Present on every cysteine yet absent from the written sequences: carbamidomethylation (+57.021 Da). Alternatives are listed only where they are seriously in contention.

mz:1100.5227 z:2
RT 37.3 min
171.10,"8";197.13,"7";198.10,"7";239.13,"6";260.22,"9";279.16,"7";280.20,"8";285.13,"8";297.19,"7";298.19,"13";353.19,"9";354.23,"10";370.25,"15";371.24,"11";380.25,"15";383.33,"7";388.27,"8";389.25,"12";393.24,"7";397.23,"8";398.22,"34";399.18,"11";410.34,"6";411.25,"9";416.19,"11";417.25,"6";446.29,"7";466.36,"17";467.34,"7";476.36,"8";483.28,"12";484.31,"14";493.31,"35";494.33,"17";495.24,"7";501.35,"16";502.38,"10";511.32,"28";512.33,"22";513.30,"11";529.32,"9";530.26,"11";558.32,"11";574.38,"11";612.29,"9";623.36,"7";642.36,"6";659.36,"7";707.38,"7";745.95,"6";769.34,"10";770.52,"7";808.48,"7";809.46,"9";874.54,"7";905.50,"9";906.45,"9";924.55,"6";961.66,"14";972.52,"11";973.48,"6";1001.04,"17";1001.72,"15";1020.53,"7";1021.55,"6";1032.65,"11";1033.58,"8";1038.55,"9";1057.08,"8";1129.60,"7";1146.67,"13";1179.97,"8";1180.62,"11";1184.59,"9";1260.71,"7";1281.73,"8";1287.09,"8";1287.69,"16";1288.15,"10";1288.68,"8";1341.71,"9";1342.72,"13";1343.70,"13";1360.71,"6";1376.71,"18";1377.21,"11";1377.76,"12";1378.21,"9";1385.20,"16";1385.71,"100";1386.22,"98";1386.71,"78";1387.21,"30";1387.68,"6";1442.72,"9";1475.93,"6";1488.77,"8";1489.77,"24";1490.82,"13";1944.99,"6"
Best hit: IDYDSMDTLNASTGDVIEIK
Est. probability: 90%
Modifications: none | Molecular formula: C93H150N22O37S | Calculated monoisotopic mass: 2199.0253 Da | Intensity explained: 11% | Bond coverage: 8 of 19 | From protein: AAA family ATPase, CDC48 subfamily (Nmar_0101, A9A140) | Protein's organism: Nitrosopumilus maritimus | Precursor neutral mass: 2199.031 Da
Identified fragments: 260.22 y2, 389.25 y3, 484.31 y4-H2O, 707.38 b6-H2O, 874.54 y8, 961.66 y9, 1032.65 y10, 1033.58 y10 isotope, 1129.60 y11-NH3, 1146.67 y11, 1342.72 y13-H2O, 1343.70 y13-NH3, 1360.71 y13, 1475.93 y14

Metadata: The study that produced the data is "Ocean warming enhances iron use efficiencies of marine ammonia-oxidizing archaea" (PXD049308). Species: Nitrosopumilus maritimus SCM1. The study asks how growth temperature and iron availability interact to shape iron requirements and iron use efficiency in the marine ammonia-oxidizing archaeon Nitrosopumilus maritimus SCM1. Cultures were grown at 23, 27 and 32 °C under low-iron (250 nM) and high-iron (1.25 µM) conditions, and whole-cell proteomes were compared. Proteins were digested with trypsin. Measurements were performed with Orbitrap Fusion as the instrument. Low-resolution MS/MS; allow 0.5 m/z on fragment masses.